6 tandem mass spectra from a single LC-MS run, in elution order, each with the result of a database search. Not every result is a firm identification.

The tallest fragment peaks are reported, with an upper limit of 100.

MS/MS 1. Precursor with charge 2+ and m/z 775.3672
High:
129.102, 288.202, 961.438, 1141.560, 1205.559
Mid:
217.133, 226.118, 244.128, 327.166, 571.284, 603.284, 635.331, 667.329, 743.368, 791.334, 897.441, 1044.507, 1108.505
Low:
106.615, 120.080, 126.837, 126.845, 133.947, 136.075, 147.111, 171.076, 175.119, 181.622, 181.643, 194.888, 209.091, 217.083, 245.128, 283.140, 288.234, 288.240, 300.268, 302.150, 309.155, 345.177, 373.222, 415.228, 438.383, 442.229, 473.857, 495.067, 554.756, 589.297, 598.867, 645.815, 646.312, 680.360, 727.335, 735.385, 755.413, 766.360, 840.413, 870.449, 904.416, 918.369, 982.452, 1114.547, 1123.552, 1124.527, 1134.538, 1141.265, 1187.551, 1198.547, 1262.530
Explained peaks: 175.119 -> y1 +R, 288.202 -> y2 +L, 791.334 -> y7, 904.416 -> y8 +I, 961.438 -> y9 +G, 1108.505 -> y10 +F, 554.756 -> y10++, 1205.559 -> y11 +P, 603.284 -> y11++, 667.329 -> y12++ +K, 217.083 -> b2 +TD, 345.177 -> b3 +K, 442.229 -> b4 +P, 589.297 -> b5 +F, 646.312 -> b6 +G, 1262.530 -> b12, 727.335 -> y7-CH4SO, 897.441 -> y9-CH4SO, 1044.507 -> y10-CH4SO, 1141.560 -> y11-CH4SO, 1187.551 -> y11-H2O, 635.331 -> y12-CH4SO++, 327.166 -> b3-H2O, 571.284 -> b5-H2O, 982.452 -> b10-H2O, 743.368 -> p-CH4SO++, 766.360 -> p-H2O++, 217.133 -> int. PF-CO, 244.128 -> int. DK, 245.128 -> int. PF, 302.150 -> int. PFG, 373.222 -> int. KPF, 120.080 -> immonium F
Suggested sequence: TDKPFGIN[-17.0265]GSM[+15.9949]DLR (0.70)

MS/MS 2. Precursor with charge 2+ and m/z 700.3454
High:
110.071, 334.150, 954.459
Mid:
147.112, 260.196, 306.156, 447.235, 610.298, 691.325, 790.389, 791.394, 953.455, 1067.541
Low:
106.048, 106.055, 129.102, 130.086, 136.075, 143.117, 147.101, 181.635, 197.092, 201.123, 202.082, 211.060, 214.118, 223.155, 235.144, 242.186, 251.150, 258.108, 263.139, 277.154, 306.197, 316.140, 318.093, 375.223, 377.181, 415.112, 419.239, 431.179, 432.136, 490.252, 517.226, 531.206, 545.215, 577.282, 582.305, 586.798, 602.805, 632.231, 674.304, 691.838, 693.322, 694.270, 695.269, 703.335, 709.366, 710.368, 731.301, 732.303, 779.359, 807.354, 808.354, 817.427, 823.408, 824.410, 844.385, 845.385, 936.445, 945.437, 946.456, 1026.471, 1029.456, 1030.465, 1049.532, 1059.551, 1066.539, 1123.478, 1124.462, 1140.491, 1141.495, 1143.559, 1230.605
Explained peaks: 147.112 -> y1 +K, 260.196 -> y2 +I, 375.223 -> y3 +D, 490.252 -> y4 +D, 577.282 -> y5 +S, 691.325 -> y6 +N, 790.389 -> y7 +V, 953.455 -> y8 +Y, 1066.539 -> y9 +I, 197.092 -> b2 +VN[-17.0265], 334.150 -> b3 +H, 447.235 -> b4 +I, 610.298 -> b5 +Y, 709.366 -> b6 +V, 823.408 -> b7 +N, 1140.491 -> b10 +SDD, 129.102 -> y1-H2O, 130.086 -> y1-NH3, 242.186 -> y2-H2O, 674.304 -> y6-NH3, 316.140 -> b3-H2O, 306.156 -> a3, 419.239 -> a4, 582.305 -> a5, 691.838 -> p-NH3++, 202.082 -> int. NS, 214.118 -> int. VN, 223.155 -> int. HI-CO, 235.144 -> int. YV-CO, 251.150 -> int. HI, 263.139 -> int. YV, 277.154 -> int. IY, 318.093 -> int. SDD, 377.181 -> int. YVN, 431.179 -> int. SDDI, 432.136 -> int. NSDD, 110.071 -> immonium H, 136.075 -> immonium Y, 791.394 -> y7 isotope
Suggested sequence: VN[-17.0265]HIYVNSDDIK (0.70)

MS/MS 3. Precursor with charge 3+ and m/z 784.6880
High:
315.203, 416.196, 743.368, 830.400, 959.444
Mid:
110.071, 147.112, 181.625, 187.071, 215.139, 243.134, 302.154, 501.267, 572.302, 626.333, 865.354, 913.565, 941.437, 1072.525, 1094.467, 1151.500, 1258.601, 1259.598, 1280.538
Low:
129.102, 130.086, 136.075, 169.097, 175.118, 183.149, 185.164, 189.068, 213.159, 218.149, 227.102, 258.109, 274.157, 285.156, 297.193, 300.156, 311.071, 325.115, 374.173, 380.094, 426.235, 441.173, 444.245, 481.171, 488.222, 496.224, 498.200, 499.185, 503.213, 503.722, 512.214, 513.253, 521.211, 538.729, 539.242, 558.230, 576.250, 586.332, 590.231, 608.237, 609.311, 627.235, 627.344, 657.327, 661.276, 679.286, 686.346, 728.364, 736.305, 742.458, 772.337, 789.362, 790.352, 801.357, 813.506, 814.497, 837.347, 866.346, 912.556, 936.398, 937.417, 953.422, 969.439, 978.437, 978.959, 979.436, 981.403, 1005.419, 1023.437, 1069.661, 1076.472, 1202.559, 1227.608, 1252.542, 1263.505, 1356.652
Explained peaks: 147.112 -> y1 +K, 218.149 -> y2 +A, 315.203 -> y3 +P, 444.245 -> y4 +E, 501.267 -> y5 +G, 572.302 -> y6 +A, 686.346 -> y7 +N, 743.368 -> y8 +G, 830.400 -> y9 +S, 959.444 -> y10 +E, 1072.525 -> y11 +L, 1258.601 -> y13 +GE, 189.068 -> b2 +MG, 302.154 -> b3 +I, 416.196 -> b4 +N, 513.253 -> b5 +P, 626.333 -> b6 +I, 789.362 -> b7 +M[+31.9898], 936.398 -> b8 +M[+15.9949], 1023.437 -> b9 +S, 1094.467 -> b10 +A, 1151.500 -> b11 +G, 1280.538 -> b12 +E, 129.102 -> y1-H2O, 130.086 -> y1-NH3, 297.193 -> y3-H2O, 426.235 -> y4-H2O, 941.437 -> y10-H2O, 496.224 -> b5-NH3, 609.311 -> b6-NH3, 772.337 -> b7-NH3, 1005.419 -> b9-H2O, 1263.505 -> b12-NH3, 274.157 -> a3, 1252.542 -> a12, 169.097 -> int. PA, 187.071 -> int. GE, 215.139 -> int. EL-CO, 227.102 -> int. EP, 243.134 -> int. EL, 258.109 -> int. AGE, 285.156 -> int. GIN, 300.156 -> int. GEL, 311.071 -> int. M[+31.9898]M[+15.9949], 374.173 -> int. PIM[+31.9898], 521.211 -> int. PIM[+31.9898]M[+15.9949], 1259.598 -> y13 isotope
Suggested sequence: MGINPIM[+31.9898]M[+15.9949]SAGELESGNAGEPAK (0.90)
Modified residues: dioxidation on M7 and oxidation on M8
Precursor mass error: -0.9 ppm
Intensity explained: 69%

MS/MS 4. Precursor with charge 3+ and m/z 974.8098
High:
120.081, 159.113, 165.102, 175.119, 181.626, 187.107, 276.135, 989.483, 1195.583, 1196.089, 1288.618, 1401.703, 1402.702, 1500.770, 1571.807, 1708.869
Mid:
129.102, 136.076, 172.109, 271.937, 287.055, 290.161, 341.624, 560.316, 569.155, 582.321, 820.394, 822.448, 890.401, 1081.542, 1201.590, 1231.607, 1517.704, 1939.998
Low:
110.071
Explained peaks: 175.119 -> y1 +R, 560.316 -> y5, 822.448 -> y7 +YV, 1201.590 -> y10 +SYE, 1288.618 -> y11 +S, 1401.703 -> y12 +L, 1500.770 -> y13 +V, 1571.807 -> y14 +A, 1708.869 -> y15 +H, 1081.542 -> y20++, 1195.583 -> y22++ +PM, 187.107 -> b2 +SV, 159.113 -> a2, 276.135 -> int. FQ, 110.071 -> immonium H, 120.081 -> immonium F, 136.076 -> immonium Y, 1196.089 -> y22++ isotope, 1402.702 -> y12 isotope
Suggested sequence: SVFQAPMGTGTHHAVLSSYEYVSQGLR (0.90)
Modified residues: none
Precursor mass error: -1.9 ppm
Intensity explained: 69%

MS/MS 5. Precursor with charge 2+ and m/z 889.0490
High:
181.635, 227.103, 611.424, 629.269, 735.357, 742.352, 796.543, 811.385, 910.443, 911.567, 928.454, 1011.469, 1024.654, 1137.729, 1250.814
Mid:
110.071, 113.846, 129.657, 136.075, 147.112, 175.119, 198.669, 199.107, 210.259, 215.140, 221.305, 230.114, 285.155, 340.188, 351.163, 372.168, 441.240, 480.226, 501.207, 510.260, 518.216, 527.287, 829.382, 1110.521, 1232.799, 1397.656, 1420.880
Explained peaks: 175.119 -> y1 +R, 611.424 -> y5, 796.543 -> y7 +GK, 911.567 -> y8 +N[+0.9840], 1024.654 -> y9 +L, 1137.729 -> y10 +L, 1250.814 -> y11 +L, 527.287 -> b5, 510.260 -> b5-NH3, 215.140 -> a2, 285.155 -> int. NGL
Suggested sequence: IENGLLLLN[+0.9840]GKPLLIR (0.90)
Modified residues: deamidation on N9
Precursor mass error: -2.2 ppm
Intensity explained: 39%

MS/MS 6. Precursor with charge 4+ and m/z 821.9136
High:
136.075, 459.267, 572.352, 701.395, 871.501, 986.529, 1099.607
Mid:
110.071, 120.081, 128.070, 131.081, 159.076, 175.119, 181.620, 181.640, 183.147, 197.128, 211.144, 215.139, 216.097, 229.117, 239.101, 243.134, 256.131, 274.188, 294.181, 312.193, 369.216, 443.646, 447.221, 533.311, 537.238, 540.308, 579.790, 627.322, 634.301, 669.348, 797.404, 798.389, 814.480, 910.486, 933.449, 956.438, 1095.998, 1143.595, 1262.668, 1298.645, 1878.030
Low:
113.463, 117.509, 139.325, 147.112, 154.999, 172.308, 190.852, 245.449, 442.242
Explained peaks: 175.119 -> y1 +R, 274.188 -> y2 +V, 459.267 -> y4 +GQ, 572.352 -> y5 +I, 701.395 -> y6 +E, 814.480 -> y7 +L, 871.501 -> y8 +G, 986.529 -> y9 +D, 1099.607 -> y10 +L, 1262.668 -> y11 +Y, 159.076 -> b2 +SA, 256.131 -> b3 +P, 369.216 -> b4 +L, 442.242 -> y4-NH3, 1298.645 -> b12-H2O, 131.081 -> a2, 183.147 -> int. PL-CO, 197.128 -> int. LT-H2O, 211.144 -> int. PL, 215.139 -> int. LT, 216.097 -> int. TN, 229.117 -> int. VE, 243.134 -> int. LE, 294.181 -> int. PLT-H2O, 312.193 -> int. PLT, 540.308 -> int. PLTVE, 669.348 -> int. PLTVEE, 136.075 -> immonium Y
Suggested sequence: SAPLTVEEQIM[+15.9949]TIYTGTNGYLDGLEIGQVR (0.90)
Modified residues: oxidation on M11
Precursor mass error: -0.9 ppm
Intensity explained: 70%

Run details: Organism: Arabidopsis thaliana. Sample conditions: genotype: DCS3 overexpression (HA tag); treatment: immunoprecipitation bait DCS3 (HA tag). Cleavage enzyme: trypsin. The fragmentation method was HCD, and the measurements were made on Orbitrap Fusion.